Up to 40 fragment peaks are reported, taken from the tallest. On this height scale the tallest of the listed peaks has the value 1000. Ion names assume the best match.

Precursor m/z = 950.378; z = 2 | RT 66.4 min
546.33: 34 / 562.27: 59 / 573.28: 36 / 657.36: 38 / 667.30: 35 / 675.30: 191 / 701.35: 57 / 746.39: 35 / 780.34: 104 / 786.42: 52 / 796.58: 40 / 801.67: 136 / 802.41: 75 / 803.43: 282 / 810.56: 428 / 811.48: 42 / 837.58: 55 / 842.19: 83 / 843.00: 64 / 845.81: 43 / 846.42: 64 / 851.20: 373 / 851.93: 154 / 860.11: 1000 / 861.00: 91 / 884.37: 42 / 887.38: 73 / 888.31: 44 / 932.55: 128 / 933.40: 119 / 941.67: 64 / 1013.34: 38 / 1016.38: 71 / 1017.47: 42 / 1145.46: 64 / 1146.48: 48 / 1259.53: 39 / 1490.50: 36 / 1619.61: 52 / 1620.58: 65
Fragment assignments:
- b5, 573.28
- b6, 701.35
- b13^2, 810.56
- b14^2, 860.11
- y7, 884.37
- b7, 887.38
- b7 13C, 888.31
- y8, 1013.34
- b8, 1016.38
- b8 13C, 1017.47
- b9, 1145.46
- b9 13C, 1146.48
- b10, 1259.53
- b12, 1490.50
- b13, 1619.61
Shortlist:
  DRDADQWEENC[Carbamidomethyl]AEVY (almost certain)
Modified residues: carbamidomethylation on C11
Calculated monoisotopic mass: 1898.7377 Da
Bonds covered: 9 of 14
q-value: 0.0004
Species: Homo sapiens
Neutral mass: 1898.741 Da
Order taken from the database: D1-D5, C11-A12

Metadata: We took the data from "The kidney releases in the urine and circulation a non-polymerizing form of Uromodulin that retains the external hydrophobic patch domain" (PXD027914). The sample was taken from Homo sapiens. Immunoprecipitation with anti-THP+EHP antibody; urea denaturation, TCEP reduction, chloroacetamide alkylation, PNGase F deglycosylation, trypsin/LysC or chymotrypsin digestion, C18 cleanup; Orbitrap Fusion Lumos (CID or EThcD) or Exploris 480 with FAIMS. Digested with chymotrypsin. These are CID spectra. Fragment tolerance: 0.5 m/z.